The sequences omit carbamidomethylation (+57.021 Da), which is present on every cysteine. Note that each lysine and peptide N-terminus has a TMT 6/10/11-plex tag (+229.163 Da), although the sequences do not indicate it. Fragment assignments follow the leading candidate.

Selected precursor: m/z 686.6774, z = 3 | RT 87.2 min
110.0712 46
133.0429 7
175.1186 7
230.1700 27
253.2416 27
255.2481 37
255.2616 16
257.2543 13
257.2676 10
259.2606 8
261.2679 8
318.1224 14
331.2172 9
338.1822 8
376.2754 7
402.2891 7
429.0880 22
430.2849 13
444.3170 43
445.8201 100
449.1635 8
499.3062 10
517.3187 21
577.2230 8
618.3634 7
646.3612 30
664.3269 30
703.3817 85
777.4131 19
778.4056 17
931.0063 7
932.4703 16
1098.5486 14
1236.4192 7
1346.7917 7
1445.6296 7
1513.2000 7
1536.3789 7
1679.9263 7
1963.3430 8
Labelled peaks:
immonium H	110.0712
immonium C(cam)	133.0429
y1	175.1186
intact tag	230.1700
y2-NH3	318.1224
b1	331.2172
int(SHL)	338.1822
a2	402.2891
b2	430.2849
y3-NH3	449.1635
b3-H2O	499.3062
b3	517.3187
a4	618.3634
b4	646.3612
y5	664.3269
b5	703.3817
y6	777.4131
y9	1098.5486
Peptide call: TVSEGPCPSHLVVMCR 0.99
Formula: C83[13C]4H145N24[15N]O26S3
Precursor error: +2.2 ppm
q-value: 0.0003
Precursor neutral mass: 2057.010 Da

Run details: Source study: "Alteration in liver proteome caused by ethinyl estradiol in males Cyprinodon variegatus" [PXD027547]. Taxonomy: Cyprinodon variegatus. Experimental condition: run type: fraction series; material: liver; sex: male; TMT mix: 5 ethinyl estradiol 100 ng/L pools and 5 solvent control (DMSO) pools; time: 7 days exposure. Proteins were digested with trypsin. The mass spectrometer was LTQ Orbitrap Elite.